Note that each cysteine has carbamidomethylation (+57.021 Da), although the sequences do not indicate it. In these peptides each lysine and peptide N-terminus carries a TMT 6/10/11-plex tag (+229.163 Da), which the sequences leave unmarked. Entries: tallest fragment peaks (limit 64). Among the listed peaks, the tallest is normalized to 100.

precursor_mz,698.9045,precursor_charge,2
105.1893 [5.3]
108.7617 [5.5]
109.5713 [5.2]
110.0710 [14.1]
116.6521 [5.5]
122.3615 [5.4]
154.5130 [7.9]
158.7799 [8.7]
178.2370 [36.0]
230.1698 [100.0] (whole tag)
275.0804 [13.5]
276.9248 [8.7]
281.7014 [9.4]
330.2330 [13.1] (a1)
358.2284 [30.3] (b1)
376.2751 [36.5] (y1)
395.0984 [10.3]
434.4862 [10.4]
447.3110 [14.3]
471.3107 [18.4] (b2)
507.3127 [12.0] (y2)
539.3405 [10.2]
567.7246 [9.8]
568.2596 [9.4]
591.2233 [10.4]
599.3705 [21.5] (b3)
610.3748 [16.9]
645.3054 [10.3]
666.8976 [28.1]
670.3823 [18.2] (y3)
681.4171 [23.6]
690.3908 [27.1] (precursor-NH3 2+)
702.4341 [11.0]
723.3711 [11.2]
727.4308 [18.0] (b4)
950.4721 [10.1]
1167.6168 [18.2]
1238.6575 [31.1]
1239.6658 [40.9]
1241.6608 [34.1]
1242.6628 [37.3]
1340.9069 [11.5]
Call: QIQQYMK (99%)
PTMs: only the fixed ones | Molecular formula: C57[13C]8H107N13[15N]2O16S | Calculated monoisotopic mass: 1395.7950 Da | Intensity explained: 38% | Backbone bonds with an ion: 6 of 6 | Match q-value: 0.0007 | Source protein: Heat shock 70 kDa protein 4 (HSPA4, A0ABI7ZTF3) | Organism: Felis catus | Neutral mass: 1395.794 Da

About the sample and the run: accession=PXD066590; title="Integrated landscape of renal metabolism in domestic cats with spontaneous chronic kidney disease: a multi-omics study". Sample from Felis catus. Recorded for this sample: material: kidney medulla. The proteins were cleaved with trypsin. Run on Orbitrap Fusion Lumos.